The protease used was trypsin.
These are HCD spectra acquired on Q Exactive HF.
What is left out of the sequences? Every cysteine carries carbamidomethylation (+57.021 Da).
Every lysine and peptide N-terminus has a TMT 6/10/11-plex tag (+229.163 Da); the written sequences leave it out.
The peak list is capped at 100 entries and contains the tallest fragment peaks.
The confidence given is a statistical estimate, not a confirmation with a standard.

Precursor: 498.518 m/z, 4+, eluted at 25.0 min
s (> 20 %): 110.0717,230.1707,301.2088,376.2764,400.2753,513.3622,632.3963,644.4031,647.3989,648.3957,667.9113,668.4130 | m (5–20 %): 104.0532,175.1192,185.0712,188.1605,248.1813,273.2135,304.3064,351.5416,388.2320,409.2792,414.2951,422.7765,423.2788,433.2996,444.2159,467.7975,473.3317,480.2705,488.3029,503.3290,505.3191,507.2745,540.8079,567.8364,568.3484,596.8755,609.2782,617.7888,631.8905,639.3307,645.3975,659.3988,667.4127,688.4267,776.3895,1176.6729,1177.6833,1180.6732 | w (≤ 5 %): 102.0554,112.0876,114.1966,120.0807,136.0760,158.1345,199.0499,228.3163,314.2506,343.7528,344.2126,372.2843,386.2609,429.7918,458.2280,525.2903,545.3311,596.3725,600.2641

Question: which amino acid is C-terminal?
That is arginine (R).

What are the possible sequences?
AVIMLNTDQHNHNVR 0.99

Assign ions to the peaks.
imm(M) at 104.0532; imm(H) at 110.0717; imm(R-NH3) at 112.0876; y1 at 175.1192; intact tag at 230.1707; a1 at 273.2135; b1 at 301.2088; a2 at 372.2843; y3 at 388.2320; b2 at 400.2753; y7-NH3 2+ at 444.2159; b3 at 513.3622; y4 at 525.2903; y10-NH3 2+ at 609.2782; y10 2+ at 617.7888; y5 at 639.3307; b4 at 644.4031; y6 at 776.3895